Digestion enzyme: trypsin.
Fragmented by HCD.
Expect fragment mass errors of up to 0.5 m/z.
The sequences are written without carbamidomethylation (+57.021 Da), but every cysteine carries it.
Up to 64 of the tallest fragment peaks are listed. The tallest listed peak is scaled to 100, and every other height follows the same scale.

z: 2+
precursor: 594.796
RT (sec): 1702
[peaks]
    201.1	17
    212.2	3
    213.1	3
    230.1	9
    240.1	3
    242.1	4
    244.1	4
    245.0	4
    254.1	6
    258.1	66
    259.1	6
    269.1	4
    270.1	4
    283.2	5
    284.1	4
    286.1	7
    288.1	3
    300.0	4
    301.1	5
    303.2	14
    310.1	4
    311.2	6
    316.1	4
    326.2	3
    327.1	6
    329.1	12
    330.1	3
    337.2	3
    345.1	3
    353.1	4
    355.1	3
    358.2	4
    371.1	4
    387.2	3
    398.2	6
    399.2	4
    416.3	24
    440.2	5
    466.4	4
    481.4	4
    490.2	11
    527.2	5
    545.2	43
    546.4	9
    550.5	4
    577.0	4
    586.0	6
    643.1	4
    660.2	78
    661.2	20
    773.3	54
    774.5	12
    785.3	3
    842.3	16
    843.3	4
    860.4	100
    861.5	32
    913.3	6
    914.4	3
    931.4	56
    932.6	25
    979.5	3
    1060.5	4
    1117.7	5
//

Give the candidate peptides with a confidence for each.
AGEASLDELQR, 99%

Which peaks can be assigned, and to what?
230.1,a3
240.1,b3-18
258.1,b3
286.1,y2-17
301.1,a4
303.2,y2
311.2,b4-18
329.1,b4
416.3,y3
466.4,y8^2
527.2,y4-18
545.2,y4
546.4,y4 13C
660.2,y5
661.2,y5 13C
773.3,y6 or b8
842.3,y7-18
860.4,y7
861.5,y7 13C
931.4,y8
932.6,y8 13C
1060.5,y9